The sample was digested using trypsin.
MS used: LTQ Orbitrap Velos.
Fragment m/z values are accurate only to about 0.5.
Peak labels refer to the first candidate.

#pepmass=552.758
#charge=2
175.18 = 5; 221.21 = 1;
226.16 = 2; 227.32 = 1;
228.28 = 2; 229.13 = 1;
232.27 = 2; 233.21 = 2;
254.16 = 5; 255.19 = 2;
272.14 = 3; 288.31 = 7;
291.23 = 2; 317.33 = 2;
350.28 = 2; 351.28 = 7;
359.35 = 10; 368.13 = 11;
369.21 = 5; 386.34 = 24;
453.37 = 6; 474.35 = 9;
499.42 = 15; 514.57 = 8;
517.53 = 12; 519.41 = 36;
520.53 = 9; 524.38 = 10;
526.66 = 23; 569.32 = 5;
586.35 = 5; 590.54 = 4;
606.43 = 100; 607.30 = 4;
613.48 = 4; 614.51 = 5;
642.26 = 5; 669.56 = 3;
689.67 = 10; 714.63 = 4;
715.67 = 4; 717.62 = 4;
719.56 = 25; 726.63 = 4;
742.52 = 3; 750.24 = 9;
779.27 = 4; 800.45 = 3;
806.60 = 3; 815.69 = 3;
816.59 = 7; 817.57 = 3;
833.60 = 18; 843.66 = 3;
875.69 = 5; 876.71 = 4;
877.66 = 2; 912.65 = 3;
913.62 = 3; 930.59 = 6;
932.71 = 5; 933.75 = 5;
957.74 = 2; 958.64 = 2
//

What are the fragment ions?
175.18 y1, 288.31 y2, 359.35 y3, 519.41 y4, 606.43 y5, 719.56 y6, 833.60 y7, 474.35 y8++, 386.34 b3, 499.42 b4, 586.35 b5, 816.59 y7-NH3, 254.16 b2-H2O, 368.13 b3-H2O, 569.32 b5-NH3, 800.45 b7-NH3, 913.62 b8-NH3, 520.53 y4 13C, 607.30 y5 13C

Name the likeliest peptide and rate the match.
[Acetyl]-DNNLSC[Carbamidomethyl]ALR (85%)

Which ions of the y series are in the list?
y1, y2, y3, y4, y5, y6, y7 and y8.

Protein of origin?
SH3 and PX domain-containing protein 2A (SH3PXD2A, Q5TCZ1), residues 990 to 998.